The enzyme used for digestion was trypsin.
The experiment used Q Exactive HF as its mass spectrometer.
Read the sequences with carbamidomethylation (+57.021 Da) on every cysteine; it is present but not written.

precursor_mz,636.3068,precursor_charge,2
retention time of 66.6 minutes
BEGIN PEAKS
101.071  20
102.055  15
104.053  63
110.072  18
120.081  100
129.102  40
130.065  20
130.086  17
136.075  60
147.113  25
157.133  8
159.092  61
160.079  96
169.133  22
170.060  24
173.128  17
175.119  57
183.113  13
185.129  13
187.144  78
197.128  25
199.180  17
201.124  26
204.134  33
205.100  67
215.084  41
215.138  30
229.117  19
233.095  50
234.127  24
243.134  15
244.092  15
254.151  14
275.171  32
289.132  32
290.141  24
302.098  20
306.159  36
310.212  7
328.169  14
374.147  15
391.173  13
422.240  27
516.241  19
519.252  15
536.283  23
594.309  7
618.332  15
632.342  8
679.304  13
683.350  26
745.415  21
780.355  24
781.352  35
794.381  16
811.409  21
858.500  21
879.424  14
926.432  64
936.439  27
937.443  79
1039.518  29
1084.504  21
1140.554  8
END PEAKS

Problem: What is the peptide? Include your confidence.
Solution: {"MTIDQFNFAGK": "99%"}

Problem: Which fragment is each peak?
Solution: Q immonium 101.07, M immonium 104.05, F immonium 120.08, y1-H2O 129.10, y1-NH3 130.09, y1 147.11, y2 204.13, a2 205.10, b2-H2O 215.08, b2 233.10, y3 275.17, b3-H2O 328.17, y4 422.24, y5-NH3 519.25, y5 536.28, y6 683.35, y7-NH3 794.38, y7 811.41, y8 926.43, y9 1039.52, y10 1140.55
Likely co-fragmented peptide: WFGVTYPEDR, charge 2, m/z 635.30; its peaks: y1 175.12, b3 391.17, y4 516.24, y5 679.30, y6 780.36, y7 879.42, y8 936.44